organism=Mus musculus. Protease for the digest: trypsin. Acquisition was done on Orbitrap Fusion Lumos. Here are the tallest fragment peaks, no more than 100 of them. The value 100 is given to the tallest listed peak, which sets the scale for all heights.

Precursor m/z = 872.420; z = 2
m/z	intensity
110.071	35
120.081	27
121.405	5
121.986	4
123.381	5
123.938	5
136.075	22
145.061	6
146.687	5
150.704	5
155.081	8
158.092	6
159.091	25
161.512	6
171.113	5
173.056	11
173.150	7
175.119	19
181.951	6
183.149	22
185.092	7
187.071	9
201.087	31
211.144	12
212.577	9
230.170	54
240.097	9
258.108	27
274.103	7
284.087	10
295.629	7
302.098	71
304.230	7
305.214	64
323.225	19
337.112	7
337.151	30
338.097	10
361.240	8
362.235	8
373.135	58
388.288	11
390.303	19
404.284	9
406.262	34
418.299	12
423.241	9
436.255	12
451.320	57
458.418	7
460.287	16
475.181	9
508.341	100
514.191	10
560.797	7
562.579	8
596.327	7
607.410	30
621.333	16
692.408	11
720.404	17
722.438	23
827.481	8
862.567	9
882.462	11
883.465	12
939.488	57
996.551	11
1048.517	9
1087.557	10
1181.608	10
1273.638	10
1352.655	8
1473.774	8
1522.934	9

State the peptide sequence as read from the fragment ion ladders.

The precursor is at m/z 872.420, its charge is 2+, and its neutral mass is 1742.825 Da.

y ions: C-terminus first, starting mass water plus a proton (19.018):
y1 451.320: +432.302 = K(+304.21)
y2 508.341: +57.021 = G
y3 607.410: +99.069 = V
y4 722.438: +115.028 = D
y5 882.462: +160.024 = C(+57.02)
y6 939.488: +57.026 = G
What remains between the final y ion and the whole peptide (MH+)? 804.34 = an unresolved gap

b series, reading in from the N-terminus, initial value a proton (1.007):
b2 173.056: +172.049 = a gap that could be D + G
b3 302.098: +129.042 = E
b4 373.135: +71.037 = A

Between the cleavages of b 373.135 and y 939.488, by the precursor mass: 432.22 = an unresolved gap

Result: (172.049 Da)EA(432.22 Da)GC(cam)DVGK(tmtpro), incomplete where a mass is shown.

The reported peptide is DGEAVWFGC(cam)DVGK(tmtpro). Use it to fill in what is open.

DG weighs 172.048, for the gap of 172.049.
VWF weighs 432.216, for the gap of 432.22.
Whole peptide: calculated 1742.826 Da, measured 1742.825.

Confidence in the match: confident
Ion assignments:
imm(F): 120.08
a2: 145.06
imm(W): 159.09
b2: 173.06
int(GEA-H2O): 240.10
int(GEA): 258.11
a3: 274.10
b3-H2O: 284.09
b3: 302.10
whole tag: 305.21
b4: 373.14
y1: 451.32
y2: 508.34
y3: 607.41
y4: 722.44
y5: 882.46
y5 M+1: 883.47
y6: 939.49